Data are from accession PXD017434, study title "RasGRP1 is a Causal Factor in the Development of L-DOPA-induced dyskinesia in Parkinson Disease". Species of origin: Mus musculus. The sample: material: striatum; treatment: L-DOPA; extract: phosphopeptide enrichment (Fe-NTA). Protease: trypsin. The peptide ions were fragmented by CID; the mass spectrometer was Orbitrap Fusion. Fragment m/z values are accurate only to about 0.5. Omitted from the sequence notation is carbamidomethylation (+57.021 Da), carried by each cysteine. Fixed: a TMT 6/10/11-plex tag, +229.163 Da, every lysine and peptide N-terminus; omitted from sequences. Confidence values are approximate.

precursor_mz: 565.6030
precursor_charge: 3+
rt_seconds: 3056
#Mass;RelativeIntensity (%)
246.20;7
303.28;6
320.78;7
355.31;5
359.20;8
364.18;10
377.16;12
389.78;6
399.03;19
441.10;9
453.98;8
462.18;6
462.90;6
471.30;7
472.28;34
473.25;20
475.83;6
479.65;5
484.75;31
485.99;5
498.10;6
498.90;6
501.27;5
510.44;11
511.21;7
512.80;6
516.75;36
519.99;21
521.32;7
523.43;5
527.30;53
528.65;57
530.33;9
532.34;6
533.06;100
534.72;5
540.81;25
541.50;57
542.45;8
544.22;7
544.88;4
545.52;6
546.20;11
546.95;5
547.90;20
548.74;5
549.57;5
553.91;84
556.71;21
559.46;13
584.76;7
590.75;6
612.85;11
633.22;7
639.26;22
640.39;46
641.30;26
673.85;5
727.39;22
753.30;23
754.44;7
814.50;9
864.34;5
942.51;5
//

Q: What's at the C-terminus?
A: Arginine, written R.

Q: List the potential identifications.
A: EPAISSQNS[Phospho]PEAR (confident)

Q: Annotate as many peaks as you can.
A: 246.20 -> y2 | 359.20 -> b1 | 364.18 -> b5^2+ | 377.16 -> y6^2+ | 441.10 -> y7^2+ | 472.28 -> y4 | 484.75 -> y8^2+ | 519.99 -> b8-H2O^2+ or y9-NH3^2+ | 527.30 -> b3 | 528.65 -> b8^2+ or y9^2+ | 533.06 -> parent-H3PO4^3+ | 584.76 -> y10^2+ | 639.26 -> y5 | 640.39 -> b4 | 727.39 -> b5 | 753.30 -> y6 | 754.44 -> y6 13C | 814.50 -> b6 | 864.34 -> y7-NH3 | 942.51 -> b7

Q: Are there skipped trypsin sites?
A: No, none.

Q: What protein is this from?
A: Transcription elongation factor A protein 1 (Tcea1, P10711), residues 92 to 104.

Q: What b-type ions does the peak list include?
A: b1, b3, b4, b5, b6 and b7.